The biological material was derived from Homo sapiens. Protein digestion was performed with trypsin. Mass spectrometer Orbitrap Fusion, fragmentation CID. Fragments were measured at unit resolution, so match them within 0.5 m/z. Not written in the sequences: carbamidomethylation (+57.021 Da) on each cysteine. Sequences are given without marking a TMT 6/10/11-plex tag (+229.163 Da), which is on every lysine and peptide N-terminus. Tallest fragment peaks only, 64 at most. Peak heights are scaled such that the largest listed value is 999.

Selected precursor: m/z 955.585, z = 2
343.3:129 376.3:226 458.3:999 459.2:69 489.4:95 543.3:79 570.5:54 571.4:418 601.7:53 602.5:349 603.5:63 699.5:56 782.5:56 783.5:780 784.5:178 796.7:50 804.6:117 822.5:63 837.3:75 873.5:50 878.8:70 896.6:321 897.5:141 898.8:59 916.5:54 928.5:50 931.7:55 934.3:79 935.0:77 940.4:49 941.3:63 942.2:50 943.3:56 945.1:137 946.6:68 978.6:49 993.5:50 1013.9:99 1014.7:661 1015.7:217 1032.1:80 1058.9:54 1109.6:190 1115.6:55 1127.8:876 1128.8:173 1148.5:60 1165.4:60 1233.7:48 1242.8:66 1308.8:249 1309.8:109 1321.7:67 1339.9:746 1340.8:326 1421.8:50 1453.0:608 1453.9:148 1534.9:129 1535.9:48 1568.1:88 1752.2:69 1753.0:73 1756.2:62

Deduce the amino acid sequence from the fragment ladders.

A precursor at m/z 955.585 with charge 2+ means a neutral mass of 1909.155 Da.

Starting from water plus a proton (19.018), the y series reads from the C-terminus:
y1 376.3: +357.3 = K(+229.16)
y2 489.4: +113.1 = L/I
y3 602.5: +113.1 = L/I
y5 804.6: +202.1 = a gap that fits A + M, or D + S, or T + T (order open)
y7 1014.7: +210.1 = a gap that fits L/I + P (order open)
y8 1127.8: +113.1 = L/I
y9 1242.8: +115.0 = D
y10 1339.9: +97.1 = P
y11 1453.0: +113.1 = L/I
y12 1568.1: +115.1 = D
From: last y ion; to: whole peptide (MH+); difference: 342.1 = L/I with the terminal +229.16

From a start of one proton (1.007), the b ions read from the N-terminal end:
b1 343.3: +342.3 = L/I with the terminal +229.16
b2 458.3: +115.0 = D
b3 571.4: +113.1 = L/I
b5 783.5: +212.1 = a gap that fits D + P, or L/I + V (order open)
b6 896.6: +113.1 = L/I
b 1308.8: +412.2 = a gap of unknown composition
b 1421.8: +113.0 = L/I
b 1534.9: +113.1 = L/I
MH+ minus water minus the last b ion: 357.3 = K(+229.16)

Combined: LDLPDL<gap 210.1><gap 202.1>LLK. These steps give only the mass of each gap. Leu and Ile weigh the same, so both are written L.

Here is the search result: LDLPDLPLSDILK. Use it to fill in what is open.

PL accounts for the 210.1 gap (calc. 210.137).
SD accounts for the 202.1 gap (calc. 202.059).
The whole peptide comes to 1909.154 Da, against 1909.155 measured.

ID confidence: 99%
Fragment matches: 376.3 is y1 +K, 489.4 is y2 +L, 602.5 is y3 +I, 804.6 is y5 +SD, 1014.7 is y7 +PL, 1127.8 is y8 +L, 1242.8 is y9 +D, 1339.9 is y10 +P, 1453.0 is y11 +L, 1568.1 is y12 +D, 343.3 is b1 +L, 458.3 is b2 +D, 571.4 is b3 +L, 783.5 is b5 +PD, 896.6 is b6 +L, 1308.8 is b10, 1421.8 is b11 +I, 1534.9 is b12 +L, 699.5 is y4-H2O, 543.3 is a3, 946.6 is prec-H2O 2+, 459.2 is b2 iso1, 603.5 is y3 iso1, 784.5 is b5 iso1, 897.5 is b6 iso1, 1015.7 is y7 iso1, 1128.8 is y8 iso1, 1309.8 is b10 iso1, 1340.8 is y10 iso1, 1453.9 is y11 iso1, 1535.9 is b12 iso1